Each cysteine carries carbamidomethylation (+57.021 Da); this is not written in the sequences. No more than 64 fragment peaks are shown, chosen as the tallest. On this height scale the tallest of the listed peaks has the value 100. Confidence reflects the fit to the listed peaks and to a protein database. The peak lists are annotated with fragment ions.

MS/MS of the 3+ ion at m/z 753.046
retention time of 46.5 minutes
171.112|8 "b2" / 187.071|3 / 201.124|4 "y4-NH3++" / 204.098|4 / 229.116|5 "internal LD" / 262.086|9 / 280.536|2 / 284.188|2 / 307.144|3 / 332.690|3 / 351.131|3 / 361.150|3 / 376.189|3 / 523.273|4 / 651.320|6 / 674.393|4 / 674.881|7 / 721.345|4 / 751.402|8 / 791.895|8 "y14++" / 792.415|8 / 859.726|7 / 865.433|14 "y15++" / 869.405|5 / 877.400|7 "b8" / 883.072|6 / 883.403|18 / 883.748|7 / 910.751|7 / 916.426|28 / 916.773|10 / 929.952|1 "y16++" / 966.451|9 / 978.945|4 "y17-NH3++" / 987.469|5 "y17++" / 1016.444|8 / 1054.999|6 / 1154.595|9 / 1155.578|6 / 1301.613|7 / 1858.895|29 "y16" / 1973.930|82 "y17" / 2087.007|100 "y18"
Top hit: AVLDEFSDDEEKKGYLLTGK
Probability correct: 90%
Next best: none found
Modified residues: none; Molecular formula: C100H157N23O36; Theoretical neutral mass: 2256.1162 Da; Intensity explained: 56%; Bond coverage: 6 of 19; Precursor neutral mass: 2256.116 Da

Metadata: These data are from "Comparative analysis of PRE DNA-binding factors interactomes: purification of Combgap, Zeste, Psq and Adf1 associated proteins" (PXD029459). Derived from Drosophila melanogaster. Affinity purification coupled to mass spectrometry was used to identify proteins associated with four Polycomb Response Element DNA-binding factors (Combgap, Psq, Zeste and Adf1) in Drosophila. Nuclear extracts from S2 cells were immunoprecipitated with polyclonal antibodies against each factor or with non-immune rabbit IgG as a control, each in triplicate. The sample: strain: S2 cells; material: nuclear extract; extract: immunoprecipitation eluate. Enzyme: trypsin. Acquisition was done on Orbitrap Fusion Lumos.